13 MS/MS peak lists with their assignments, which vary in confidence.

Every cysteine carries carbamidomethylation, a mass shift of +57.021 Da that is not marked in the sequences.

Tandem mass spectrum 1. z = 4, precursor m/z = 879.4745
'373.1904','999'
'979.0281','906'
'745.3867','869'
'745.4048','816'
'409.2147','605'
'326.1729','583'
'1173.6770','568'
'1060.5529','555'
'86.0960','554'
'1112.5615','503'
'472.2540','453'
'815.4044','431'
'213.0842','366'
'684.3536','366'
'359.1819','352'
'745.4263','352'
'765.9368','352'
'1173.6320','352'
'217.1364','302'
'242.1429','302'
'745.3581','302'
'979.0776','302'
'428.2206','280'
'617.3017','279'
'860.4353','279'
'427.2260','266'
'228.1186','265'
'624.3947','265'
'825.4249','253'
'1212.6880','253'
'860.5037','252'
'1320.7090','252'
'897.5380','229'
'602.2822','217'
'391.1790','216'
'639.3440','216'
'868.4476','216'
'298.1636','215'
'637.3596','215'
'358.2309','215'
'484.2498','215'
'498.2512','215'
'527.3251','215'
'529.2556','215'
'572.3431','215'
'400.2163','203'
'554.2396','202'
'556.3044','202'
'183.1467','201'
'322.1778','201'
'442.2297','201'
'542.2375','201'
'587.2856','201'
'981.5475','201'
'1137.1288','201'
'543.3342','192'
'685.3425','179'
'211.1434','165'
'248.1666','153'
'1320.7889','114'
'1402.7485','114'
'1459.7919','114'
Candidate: MIQVVDEIDSITTLPDLTPLFISIDPERDTK (prob. 0.60)
Peaks accounted for:
- imm(L/I), 86.0960
- a2, 217.1364
- y2, 248.1666
- int LPD, 326.1729
- b3, 373.1904
- int QVVD, 442.2297
- b4, 472.2540
- int PDLTPL, 637.3596
- y6, 745.3867
- b7, 815.4044
- y17^2+, 979.0281
- y9, 1060.5529
- y10, 1173.6320
- y11, 1320.7090

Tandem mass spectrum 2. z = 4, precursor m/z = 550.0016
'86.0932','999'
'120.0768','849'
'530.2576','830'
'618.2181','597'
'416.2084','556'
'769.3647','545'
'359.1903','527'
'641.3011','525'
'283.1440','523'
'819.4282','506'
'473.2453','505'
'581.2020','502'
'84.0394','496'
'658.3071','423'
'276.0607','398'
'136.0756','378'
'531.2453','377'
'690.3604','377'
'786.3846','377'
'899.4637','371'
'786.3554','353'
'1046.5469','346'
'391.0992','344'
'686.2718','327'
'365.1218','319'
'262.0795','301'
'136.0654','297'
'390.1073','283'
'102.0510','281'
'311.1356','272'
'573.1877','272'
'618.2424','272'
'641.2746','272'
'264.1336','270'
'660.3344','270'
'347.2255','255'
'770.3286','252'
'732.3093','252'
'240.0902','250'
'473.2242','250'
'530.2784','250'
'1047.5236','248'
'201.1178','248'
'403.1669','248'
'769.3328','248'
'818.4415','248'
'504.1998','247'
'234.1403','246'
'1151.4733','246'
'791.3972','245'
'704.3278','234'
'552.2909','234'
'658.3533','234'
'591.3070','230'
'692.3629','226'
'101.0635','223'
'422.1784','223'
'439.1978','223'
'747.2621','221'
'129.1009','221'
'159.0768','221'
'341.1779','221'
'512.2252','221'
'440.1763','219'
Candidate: IDCDNLEQYFIQQGGGPDK (prob. 0.90)
Mass error: -0.9 ppm | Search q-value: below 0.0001 | Residues whose order the peaks leave open: I1-N5, L6-Y9, P17-K19
Peaks accounted for:
- y1-18, 129.1009
- imm(Y), 136.0756
- y3-18, 341.1779
- y3, 359.1903
- int CDN, 390.1073
- y4, 416.2084
- int QYF, 439.1978
- y6, 530.2576
- b5, 618.2181
- y7-17, 641.3011
- y7, 658.3071
- y12-18^2+, 660.3344
- y8-17, 769.3328
- y8, 786.3846
- y9, 899.4637
- y10, 1046.5469
- b9, 1151.4733

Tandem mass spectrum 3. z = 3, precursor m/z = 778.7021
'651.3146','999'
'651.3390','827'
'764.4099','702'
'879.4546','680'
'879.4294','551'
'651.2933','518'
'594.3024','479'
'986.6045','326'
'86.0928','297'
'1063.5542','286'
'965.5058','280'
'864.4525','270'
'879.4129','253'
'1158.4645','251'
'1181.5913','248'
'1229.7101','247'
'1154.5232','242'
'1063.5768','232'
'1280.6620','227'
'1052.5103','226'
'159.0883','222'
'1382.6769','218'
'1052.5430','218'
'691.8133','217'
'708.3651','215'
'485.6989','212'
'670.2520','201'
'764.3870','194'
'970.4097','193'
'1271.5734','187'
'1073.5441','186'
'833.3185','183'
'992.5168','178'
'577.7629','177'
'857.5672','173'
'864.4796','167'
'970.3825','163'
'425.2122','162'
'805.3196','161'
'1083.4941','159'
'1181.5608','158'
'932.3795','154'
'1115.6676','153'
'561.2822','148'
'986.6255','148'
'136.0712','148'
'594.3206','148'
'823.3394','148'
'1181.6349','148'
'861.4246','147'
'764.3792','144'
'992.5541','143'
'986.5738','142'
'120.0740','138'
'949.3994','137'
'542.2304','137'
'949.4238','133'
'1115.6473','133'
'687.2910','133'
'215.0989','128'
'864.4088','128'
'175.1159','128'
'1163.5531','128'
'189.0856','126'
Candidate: STPDGTEHGEFLALDLGGTNFR (prob. 0.90)
Mass error: -3.4 ppm | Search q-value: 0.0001 | Residues whose order the peaks leave open: S1-T2, P3-F11, G18-F21
Peaks accounted for:
- y1, 175.1159
- b2, 189.0856
- y5, 594.3024
- y6, 651.3146
- y7, 764.4099
- y8-18, 861.4246
- y8, 879.4294
- y9, 992.5168
- y10, 1063.5542
- b11, 1158.4645
- b12, 1271.5734

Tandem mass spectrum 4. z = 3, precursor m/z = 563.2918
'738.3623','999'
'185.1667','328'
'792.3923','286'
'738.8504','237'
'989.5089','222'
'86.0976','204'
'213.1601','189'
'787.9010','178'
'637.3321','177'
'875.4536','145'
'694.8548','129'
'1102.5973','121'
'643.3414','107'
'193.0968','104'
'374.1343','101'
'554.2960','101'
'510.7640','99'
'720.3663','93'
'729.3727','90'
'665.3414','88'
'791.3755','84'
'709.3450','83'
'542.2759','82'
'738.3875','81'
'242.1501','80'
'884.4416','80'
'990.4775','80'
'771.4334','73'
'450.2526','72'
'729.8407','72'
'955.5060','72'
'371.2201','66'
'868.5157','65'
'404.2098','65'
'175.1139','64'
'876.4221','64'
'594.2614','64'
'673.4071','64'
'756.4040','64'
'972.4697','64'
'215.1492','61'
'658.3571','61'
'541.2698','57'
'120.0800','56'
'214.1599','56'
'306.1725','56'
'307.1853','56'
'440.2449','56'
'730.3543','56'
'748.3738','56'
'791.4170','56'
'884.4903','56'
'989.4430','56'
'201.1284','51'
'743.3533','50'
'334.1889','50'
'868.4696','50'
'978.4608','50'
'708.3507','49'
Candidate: LVSDGNINSDRIQEK (prob. 0.99)
Mass error: -0.1 ppm | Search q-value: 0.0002 | Residues whose order the peaks leave open: G5-N6, S9-D10, R11-I12, Q13-K15
Peaks accounted for:
- imm(L/I), 86.0976
- a2, 185.1667
- b2, 213.1601
- int IQ, 242.1501
- int SDGN, 374.1343
- y3, 404.2098
- y11^2+, 637.3321
- y5, 673.4071
- y12^2+, 694.8548
- y13-17^2+, 729.8407
- y13^2+, 738.3623
- y14^2+, 787.9010
- y7, 875.4536
- y8-17, 972.4697
- y8, 989.5089
- y9, 1102.5973

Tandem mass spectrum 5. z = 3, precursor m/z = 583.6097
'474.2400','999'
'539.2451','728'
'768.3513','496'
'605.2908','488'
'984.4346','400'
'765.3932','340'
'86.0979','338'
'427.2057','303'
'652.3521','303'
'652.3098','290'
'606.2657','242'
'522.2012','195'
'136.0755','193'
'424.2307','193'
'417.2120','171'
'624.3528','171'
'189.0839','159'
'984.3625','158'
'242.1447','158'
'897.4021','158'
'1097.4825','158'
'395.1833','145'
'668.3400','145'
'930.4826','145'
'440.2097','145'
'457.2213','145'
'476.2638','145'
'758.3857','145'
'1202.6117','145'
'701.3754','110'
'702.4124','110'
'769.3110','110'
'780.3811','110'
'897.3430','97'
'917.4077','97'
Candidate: (-17.03)-QALQDLLSEYMGNAGR (prob. 0.90)
Mass error: -7.2 ppm | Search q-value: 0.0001 | Residues whose order the peaks leave open: Q1-D5, G12-R16
Peaks accounted for:
- imm(L/I), 86.0979
- imm(Y), 136.0755
- y5-17, 457.2213
- y5, 474.2400
- b5, 539.2451
- y6, 605.2908
- y7, 768.3513
- y8, 897.4021
- y9, 984.4346
- y10, 1097.4825

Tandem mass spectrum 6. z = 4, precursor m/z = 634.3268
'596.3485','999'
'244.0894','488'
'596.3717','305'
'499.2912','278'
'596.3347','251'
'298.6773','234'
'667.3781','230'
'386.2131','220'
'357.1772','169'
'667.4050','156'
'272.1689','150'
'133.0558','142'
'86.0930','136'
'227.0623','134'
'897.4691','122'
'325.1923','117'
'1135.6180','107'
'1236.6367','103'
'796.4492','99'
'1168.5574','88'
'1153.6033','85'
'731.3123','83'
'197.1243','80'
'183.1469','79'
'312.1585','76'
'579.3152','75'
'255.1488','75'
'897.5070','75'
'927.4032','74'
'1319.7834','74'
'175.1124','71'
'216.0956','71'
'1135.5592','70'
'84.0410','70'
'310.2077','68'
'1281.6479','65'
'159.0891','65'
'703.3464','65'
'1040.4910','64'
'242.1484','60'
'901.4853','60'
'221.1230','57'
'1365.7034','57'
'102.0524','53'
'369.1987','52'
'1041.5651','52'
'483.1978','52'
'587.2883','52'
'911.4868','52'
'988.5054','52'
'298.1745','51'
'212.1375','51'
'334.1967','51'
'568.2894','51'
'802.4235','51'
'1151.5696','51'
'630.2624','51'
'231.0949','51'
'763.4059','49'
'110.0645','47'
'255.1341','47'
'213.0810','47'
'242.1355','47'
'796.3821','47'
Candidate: DQLQTFSEEHPVLLTEAPLNPR (prob. 0.90)
Mass error: -1.3 ppm | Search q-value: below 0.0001 | Residues whose order the peaks leave open: D1-Q2, Q4-F6, S7-H10, P11-L14, T15-E16, P21-R22
Peaks accounted for:
- imm(L/I), 86.0930
- a2, 216.0956
- b2-17, 227.0623
- int TE, 231.0949
- int QL, 242.1484
- b2, 244.0894
- y2-17, 255.1488
- y2, 272.1689
- y5^2+, 298.6773
- y6^2+, 334.1967
- b3, 357.1772
- y3, 386.2131
- y4, 499.2912
- y5-17, 579.3152
- y5, 596.3485
- y6, 667.3781
- y8, 897.4691
- y16^2+, 901.4853
- y12, 1319.7834

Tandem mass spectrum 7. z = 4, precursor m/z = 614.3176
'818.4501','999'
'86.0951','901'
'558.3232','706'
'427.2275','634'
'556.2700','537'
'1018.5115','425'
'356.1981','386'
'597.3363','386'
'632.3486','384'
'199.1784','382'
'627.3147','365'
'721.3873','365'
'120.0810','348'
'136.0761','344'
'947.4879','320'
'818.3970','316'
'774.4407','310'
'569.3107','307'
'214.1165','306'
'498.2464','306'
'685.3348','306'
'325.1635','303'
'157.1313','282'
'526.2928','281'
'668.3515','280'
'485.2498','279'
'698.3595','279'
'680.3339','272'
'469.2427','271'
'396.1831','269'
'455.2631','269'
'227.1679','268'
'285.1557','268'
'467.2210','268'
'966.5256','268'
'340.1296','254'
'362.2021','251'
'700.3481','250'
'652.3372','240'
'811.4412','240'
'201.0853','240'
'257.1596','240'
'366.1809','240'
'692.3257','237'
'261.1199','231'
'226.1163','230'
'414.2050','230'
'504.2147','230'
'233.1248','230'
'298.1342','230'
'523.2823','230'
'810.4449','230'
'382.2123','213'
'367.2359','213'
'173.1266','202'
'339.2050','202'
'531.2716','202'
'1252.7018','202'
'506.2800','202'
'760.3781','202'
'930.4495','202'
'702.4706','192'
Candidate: EAAAAAAAAVAAAAAAAAAAEPYPVSGAK (prob. 0.90)
Mass error: -5.6 ppm | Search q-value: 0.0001 | Residues whose order the peaks leave open: E1-A2, V10-A19, P24-V25, S26-K29
Peaks accounted for:
- imm(Y), 136.0761
- b2, 201.0853
- int AAA, 214.1165
- y3-18, 257.1596
- int AAAA, 285.1557
- y4, 362.2021
- b5-18, 396.1831
- b5, 414.2050
- b6-18, 467.2210
- b7, 556.2700
- y6, 558.3232
- b8, 627.3147
- b9-18, 680.3339
- b9, 698.3595
- y7, 721.3873
- y8, 818.4501
- y9-17, 930.4495
- y9, 947.4879
- y10, 1018.5115

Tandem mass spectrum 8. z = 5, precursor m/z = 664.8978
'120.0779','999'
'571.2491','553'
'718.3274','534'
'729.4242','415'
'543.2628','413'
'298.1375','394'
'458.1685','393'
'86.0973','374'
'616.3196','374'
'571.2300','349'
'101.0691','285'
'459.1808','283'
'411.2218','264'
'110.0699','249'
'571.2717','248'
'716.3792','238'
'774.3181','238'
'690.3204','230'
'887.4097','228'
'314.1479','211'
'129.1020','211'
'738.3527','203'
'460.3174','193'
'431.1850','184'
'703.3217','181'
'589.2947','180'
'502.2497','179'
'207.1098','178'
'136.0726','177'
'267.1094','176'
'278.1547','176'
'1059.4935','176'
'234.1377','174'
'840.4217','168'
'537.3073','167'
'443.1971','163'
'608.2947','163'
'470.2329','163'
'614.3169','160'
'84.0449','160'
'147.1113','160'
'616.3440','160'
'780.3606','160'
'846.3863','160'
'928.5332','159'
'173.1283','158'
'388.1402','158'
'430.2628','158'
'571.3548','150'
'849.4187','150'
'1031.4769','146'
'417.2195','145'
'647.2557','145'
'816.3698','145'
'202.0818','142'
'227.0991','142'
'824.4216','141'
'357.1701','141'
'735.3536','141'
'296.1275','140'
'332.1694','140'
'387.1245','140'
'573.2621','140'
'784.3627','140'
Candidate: CPEALFQPCFLGM(+15.99)ESCGIHETTFNSIMK (prob. 0.85)
Mass error: +1.4 ppm | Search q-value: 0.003 | Residues whose order the peaks leave open: C1-A4, P8-T21, T22-I26
Peaks accounted for:
- imm(E-18), 84.0449
- imm(L/I), 86.0973
- imm(Q), 101.0691
- imm(H), 110.0699
- imm(F), 120.0779
- y1-18, 129.1020
- y1, 147.1113
- y2, 278.1547
- int PEA, 298.1375
- int PEAL, 411.2218
- b4, 458.1685
- b5, 571.2491
- a6, 690.3204
- b6, 718.3274
- y7, 840.4217
- b7, 846.3863

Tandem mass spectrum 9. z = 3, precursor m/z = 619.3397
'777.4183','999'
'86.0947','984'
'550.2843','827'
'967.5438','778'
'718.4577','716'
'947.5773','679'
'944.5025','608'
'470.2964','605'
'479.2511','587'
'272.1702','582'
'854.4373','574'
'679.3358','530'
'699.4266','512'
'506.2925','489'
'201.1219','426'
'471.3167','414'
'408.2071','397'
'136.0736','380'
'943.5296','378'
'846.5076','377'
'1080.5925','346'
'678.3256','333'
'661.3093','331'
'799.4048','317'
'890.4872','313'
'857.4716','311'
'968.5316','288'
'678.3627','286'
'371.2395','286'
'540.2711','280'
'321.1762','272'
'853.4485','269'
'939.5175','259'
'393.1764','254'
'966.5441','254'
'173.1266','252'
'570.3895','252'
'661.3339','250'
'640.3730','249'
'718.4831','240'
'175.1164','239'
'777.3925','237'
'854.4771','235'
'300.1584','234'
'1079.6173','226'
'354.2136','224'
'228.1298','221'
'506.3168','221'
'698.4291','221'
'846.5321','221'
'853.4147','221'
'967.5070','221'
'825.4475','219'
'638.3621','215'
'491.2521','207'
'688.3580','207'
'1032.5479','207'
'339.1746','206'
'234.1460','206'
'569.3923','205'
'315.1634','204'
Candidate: KPAGPSVSELIVQAASSSK (prob. 0.99)
Mass error: -4.2 ppm | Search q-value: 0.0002 | Residues whose order the peaks leave open: K1-G4, P5-E9, V12-Q13, S18-K19
Peaks accounted for:
- imm(L/I), 86.0947
- y2, 234.1460
- y3, 321.1762
- b4, 354.2136
- y4, 408.2071
- y5, 479.2511
- y6, 550.2843
- y7-17, 661.3093
- y8, 777.4183
- a9, 825.4475
- b9, 853.4485
- y9, 890.4872
- b10, 966.5441
- b11, 1079.6173

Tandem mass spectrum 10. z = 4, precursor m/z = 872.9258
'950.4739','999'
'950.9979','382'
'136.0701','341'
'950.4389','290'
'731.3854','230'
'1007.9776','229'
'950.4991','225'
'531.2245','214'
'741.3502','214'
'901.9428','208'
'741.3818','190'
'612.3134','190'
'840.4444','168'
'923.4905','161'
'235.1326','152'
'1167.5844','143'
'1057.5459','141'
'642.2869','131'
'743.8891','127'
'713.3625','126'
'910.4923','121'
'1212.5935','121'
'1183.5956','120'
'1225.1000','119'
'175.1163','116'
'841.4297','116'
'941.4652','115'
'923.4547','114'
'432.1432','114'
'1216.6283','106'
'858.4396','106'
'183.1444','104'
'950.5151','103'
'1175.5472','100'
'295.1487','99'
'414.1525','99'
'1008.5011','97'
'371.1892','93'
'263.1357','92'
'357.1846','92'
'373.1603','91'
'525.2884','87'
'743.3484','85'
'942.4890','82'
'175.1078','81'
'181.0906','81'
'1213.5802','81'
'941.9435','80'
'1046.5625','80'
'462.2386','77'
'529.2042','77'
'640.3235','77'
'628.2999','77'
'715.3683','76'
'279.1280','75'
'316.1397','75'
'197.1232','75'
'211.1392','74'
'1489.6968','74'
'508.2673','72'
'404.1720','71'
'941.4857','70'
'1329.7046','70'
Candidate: VPSSCPIVTVDGYVDPSGGDRFCLGQLSNVHR (prob. 0.98)
Mass error: +3.7 ppm | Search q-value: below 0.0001 | Residues whose order the peaks leave open: V1-S4, P6-I7, V10-G12, Y13-V14, G18-D20, R21-F22, C23-L24, G25-L27, N29-H31
Peaks accounted for:
- y1, 175.1163
- y2-17, 295.1487
- b4, 371.1892
- y4-17, 508.2673
- y4, 525.2884
- int PSSCP, 529.2042
- b5, 531.2245
- y5, 612.3134
- a7, 713.3625
- b7, 741.3502
- y12^2+, 743.8891
- b8, 840.4444
- y15^2+, 858.4396
- y16^2+, 901.9428
- y8, 910.4923
- b9-18, 923.4547
- y17-18^2+, 941.4652
- b9, 941.4857
- y17-17^2+, 941.9435
- b9 iso1, 942.4890
- y17^2+, 950.4739
- y18^2+, 1007.9776
- y10, 1183.5956
- b12, 1212.5935

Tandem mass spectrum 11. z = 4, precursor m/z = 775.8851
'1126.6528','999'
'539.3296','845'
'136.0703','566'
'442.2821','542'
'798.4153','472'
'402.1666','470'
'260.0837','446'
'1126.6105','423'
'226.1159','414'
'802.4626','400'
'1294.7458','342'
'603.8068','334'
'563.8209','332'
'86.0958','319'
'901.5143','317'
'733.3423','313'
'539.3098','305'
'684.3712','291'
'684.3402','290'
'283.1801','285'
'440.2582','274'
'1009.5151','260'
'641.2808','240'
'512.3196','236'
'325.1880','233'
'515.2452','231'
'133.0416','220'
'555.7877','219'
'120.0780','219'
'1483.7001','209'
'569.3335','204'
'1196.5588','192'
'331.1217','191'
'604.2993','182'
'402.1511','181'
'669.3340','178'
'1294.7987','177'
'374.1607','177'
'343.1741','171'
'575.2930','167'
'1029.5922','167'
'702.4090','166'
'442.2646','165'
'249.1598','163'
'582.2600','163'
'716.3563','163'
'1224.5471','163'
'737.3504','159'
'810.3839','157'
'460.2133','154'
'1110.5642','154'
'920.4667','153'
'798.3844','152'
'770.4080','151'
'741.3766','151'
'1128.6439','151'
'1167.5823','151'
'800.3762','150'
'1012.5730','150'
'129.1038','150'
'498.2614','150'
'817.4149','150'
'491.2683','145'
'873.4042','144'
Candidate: RLLEGDGGPNTGGMGAYCPAPQVSNDLLLK (prob. 0.90)
Mass error: -0.1 ppm | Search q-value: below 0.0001 | Residues whose order the peaks leave open: R1-E4, P9-N10, G13-A16, Y17-C18, P19-A20, Q22-V23, S24-K30
Peaks accounted for:
- imm(L/I), 86.0958
- y1-18, 129.1038
- int PQV, 325.1880
- y8-18^2+, 442.2646
- b4, 512.3196
- b11^2+, 555.7877
- y10^2+, 563.8209
- b5, 569.3335
- b12-18^2+, 575.2930
- b13-18^2+, 603.8068
- b13-17^2+, 604.2993
- b6, 684.3712
- b16-18^2+, 733.3423
- b7, 741.3766
- b8, 798.4153
- y7, 802.4626
- b10, 1009.5151
- y9-17, 1012.5730
- y9, 1029.5922
- b11, 1110.5642
- y10, 1126.6528
- b12, 1167.5823
- y12, 1294.7458
- b16, 1483.7001

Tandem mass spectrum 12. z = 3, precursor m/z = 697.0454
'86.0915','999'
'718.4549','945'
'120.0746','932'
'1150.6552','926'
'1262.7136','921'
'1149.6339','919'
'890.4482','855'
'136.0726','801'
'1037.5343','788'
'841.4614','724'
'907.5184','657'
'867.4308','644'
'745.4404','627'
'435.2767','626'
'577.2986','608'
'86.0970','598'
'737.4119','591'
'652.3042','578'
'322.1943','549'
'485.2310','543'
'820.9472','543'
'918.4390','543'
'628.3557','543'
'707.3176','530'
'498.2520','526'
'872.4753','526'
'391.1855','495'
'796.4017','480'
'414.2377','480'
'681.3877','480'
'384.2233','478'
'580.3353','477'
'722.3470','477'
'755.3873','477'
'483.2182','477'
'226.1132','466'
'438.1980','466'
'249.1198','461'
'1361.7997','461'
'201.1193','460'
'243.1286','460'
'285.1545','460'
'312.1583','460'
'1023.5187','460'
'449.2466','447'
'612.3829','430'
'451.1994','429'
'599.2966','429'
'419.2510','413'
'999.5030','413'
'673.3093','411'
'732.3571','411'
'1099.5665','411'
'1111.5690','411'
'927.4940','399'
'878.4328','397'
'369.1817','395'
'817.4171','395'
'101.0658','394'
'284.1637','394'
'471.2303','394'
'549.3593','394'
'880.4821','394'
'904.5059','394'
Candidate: ESIGNVQVLLEYHIAYLK (prob. 0.50)
Peaks accounted for:
- imm(L/I), 86.0970
- b3-18, 312.1583
- b4-18, 369.1817
- b5-18, 483.2182
- y11^2+, 681.3877
- y15^2+, 880.4821
- y7, 907.5184
- y9, 1149.6339
- y10, 1262.7136
- y11, 1361.7997

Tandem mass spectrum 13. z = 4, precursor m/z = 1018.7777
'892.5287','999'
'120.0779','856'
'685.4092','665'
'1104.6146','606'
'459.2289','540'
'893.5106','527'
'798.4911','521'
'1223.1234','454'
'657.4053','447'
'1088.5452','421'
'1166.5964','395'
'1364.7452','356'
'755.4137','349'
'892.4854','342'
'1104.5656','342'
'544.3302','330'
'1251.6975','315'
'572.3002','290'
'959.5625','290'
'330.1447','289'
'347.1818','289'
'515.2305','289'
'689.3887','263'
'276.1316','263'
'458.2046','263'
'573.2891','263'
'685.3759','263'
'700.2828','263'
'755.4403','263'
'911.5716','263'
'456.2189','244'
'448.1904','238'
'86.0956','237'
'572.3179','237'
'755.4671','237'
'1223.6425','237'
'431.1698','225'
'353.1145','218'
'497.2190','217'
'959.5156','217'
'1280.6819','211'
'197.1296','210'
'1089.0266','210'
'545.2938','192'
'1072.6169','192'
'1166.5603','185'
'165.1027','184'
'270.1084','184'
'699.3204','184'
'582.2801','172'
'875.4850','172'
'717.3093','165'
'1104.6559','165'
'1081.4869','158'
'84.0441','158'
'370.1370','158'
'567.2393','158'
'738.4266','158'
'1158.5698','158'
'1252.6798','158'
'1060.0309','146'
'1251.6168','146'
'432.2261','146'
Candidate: (-17.03)-QAFQGDSIPVFDLLILGVGPDGHTCSLFPDHPLLQER (prob. 0.90)
Mass error: +15.1 ppm | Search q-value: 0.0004 | Residues whose order the peaks leave open: Q1-F3, D6-I15, G17-S26, L27-F28, P29-D30, P32-L33, Q35-R37
Peaks accounted for:
- a1, 84.0441
- imm(L/I), 86.0956
- imm(F), 120.0779
- int GPD, 270.1084
- b3, 330.1447
- y3, 432.2261
- b4, 458.2046
- b5-18, 497.2190
- b5, 515.2305
- y4, 545.2938
- y6-17, 738.4266
- y6, 755.4403
- y7-17, 875.4850
- y7, 892.4854
- y9, 1104.5656
- y21^2+, 1166.5603
- y22^2+, 1223.1234
- y11, 1364.7452

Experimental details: The biological source of the sample is Homo sapiens. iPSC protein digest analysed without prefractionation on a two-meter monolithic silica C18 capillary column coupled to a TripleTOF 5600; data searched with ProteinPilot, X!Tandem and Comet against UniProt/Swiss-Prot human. Digestion: trypsin. The mass spectrometer used for acquisition was TripleTOF 5600.